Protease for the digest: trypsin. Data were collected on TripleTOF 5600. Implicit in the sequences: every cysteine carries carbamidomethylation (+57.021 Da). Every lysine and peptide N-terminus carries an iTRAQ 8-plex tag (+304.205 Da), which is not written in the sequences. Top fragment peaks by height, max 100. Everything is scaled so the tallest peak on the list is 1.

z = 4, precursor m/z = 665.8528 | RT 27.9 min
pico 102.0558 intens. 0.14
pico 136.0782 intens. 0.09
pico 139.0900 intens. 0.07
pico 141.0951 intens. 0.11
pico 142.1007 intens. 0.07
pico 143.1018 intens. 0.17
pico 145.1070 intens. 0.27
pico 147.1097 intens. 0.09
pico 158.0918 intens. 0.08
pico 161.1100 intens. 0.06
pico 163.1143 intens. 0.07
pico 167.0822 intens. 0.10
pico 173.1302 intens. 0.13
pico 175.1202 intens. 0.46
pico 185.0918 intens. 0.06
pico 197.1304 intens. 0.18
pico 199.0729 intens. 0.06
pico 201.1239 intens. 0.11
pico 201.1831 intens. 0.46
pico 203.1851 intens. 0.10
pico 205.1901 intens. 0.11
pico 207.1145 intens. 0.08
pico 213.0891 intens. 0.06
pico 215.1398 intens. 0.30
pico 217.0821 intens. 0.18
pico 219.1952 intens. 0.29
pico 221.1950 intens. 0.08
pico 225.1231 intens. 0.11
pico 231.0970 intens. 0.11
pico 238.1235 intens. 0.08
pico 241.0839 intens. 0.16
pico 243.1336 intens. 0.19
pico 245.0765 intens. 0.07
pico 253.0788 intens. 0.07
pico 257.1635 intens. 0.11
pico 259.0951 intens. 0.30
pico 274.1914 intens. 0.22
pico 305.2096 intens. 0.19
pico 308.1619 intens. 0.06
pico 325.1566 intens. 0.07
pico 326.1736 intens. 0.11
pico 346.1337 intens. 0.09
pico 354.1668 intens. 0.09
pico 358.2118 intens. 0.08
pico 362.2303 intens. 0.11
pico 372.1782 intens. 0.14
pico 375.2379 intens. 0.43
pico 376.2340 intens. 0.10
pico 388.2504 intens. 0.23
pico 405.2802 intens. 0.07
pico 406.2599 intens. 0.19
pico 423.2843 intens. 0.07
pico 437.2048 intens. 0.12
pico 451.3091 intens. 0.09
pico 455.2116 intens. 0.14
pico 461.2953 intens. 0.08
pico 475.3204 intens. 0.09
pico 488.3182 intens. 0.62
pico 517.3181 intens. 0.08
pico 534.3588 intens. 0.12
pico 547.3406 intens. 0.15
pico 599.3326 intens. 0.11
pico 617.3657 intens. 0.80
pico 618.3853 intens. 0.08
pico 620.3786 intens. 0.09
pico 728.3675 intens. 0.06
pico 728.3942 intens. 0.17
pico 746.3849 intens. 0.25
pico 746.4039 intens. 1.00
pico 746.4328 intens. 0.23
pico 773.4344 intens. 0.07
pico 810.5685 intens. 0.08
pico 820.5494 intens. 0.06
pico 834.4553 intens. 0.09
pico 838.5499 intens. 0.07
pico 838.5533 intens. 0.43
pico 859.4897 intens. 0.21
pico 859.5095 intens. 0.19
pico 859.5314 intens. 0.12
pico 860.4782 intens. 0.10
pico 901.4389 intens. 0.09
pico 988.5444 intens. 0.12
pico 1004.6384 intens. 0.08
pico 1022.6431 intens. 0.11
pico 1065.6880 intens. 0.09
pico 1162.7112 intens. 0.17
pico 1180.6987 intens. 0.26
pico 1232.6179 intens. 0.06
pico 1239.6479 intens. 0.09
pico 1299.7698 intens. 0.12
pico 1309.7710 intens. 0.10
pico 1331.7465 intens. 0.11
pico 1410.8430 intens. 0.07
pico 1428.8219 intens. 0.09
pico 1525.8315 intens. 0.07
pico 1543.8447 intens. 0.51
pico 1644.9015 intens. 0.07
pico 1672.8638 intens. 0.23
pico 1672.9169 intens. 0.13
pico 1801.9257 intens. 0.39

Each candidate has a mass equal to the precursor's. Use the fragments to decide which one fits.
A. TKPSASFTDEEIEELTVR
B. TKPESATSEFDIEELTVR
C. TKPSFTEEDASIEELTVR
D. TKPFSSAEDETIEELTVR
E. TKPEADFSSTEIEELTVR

A: TKPSASFTDEEIEELTVR. b and y ions that find a matching peak: 18 for A, 10 for B, 11 for C, 10 for D and 12 for E.

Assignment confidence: near certain
Peaks accounted for: 175.1202 [y1 +R], 274.1914 [y2 +V], 375.2379 [y3 +T], 488.3182 [y4 +L], 617.3657 [y5 +E], 746.4039 [y6 +E], 859.4897 [y7 +I], 988.5444 [y8 +E], 1232.6179 [y10 +DE], 406.2599 [b1 +T], 838.5533 [b2 +K], 1022.6431 [b4 +PS], 547.3406 [b5^2+ +A], 1180.6987 [b6 +S], 1428.8219 [b8 +FT], 1543.8447 [b9 +D], 1672.9169 [b10 +E], 1801.9257 [b11 +E], 158.0918 [y1-NH3], 257.1635 [y2-NH3], 358.2118 [y3-NH3], 728.3942 [y6-H2O], 820.5494 [b2-H2O], 1004.6384 [b4-H2O], 1162.7112 [b6-H2O], 1309.7710 [b7-H2O], 1410.8430 [b8-H2O], 1525.8315 [b9-H2O], 810.5685 [a2], 1644.9015 [a10], 167.0822 [internal PS-H2O], 173.1302 [internal TV-CO], 185.0918 [internal PS], 197.1304 [internal LT-H2O], 199.0729 [internal TD-H2O], 201.1239 [internal TV], 215.1398 [internal LT], 217.0821 [internal TD], 225.1231 [internal EI-H2O], 243.1336 [internal EI], 245.0765 [internal DE], 354.1668 [internal EEI-H2O], 372.1782 [internal EEI], 102.0558 [immonium E], 305.2096 [intact tag]